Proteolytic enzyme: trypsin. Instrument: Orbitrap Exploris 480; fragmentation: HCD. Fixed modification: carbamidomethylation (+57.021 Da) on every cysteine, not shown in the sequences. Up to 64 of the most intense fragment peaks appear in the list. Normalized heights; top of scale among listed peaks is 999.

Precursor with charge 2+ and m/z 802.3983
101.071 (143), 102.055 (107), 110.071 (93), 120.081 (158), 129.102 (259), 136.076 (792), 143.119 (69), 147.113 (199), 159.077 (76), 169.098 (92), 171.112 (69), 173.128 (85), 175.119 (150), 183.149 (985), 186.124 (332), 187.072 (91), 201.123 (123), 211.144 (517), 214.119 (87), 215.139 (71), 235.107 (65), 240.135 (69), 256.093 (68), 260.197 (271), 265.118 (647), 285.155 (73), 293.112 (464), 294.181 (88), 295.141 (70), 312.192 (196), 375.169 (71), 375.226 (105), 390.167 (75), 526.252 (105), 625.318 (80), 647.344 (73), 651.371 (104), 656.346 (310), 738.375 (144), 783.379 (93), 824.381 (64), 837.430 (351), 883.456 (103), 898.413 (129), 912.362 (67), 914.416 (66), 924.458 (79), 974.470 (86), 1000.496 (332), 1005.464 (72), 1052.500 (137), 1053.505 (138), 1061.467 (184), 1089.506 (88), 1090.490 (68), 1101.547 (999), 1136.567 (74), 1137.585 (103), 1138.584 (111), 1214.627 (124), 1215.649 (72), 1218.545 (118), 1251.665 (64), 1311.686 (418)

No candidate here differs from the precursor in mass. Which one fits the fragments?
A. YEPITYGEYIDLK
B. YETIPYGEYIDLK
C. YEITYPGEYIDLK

Best fit: A

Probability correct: 0.99
Fragment ions: 102.055 -> imm(E), 129.102 -> y(1)-H2O, 136.076 -> imm(Y), 147.113 -> y(1), 159.077 -> internal GE-CO, 183.149 -> internal PI-CO, 187.072 -> internal GE, 211.144 -> internal PI, 215.139 -> internal IT, 260.197 -> y(2), 265.118 -> a(2), 293.112 -> b(2), 294.181 -> internal PIT-H2O, 312.192 -> internal PIT, 375.226 -> y(3), 390.167 -> b(3), 647.344 -> y(11)-H2O^2+, 651.371 -> y(5), 656.346 -> y(11)^2+, 824.381 -> b(7), 837.430 -> y(7), 1000.496 -> y(8), 1101.547 -> y(9), 1214.627 -> y(10), 1311.686 -> y(11)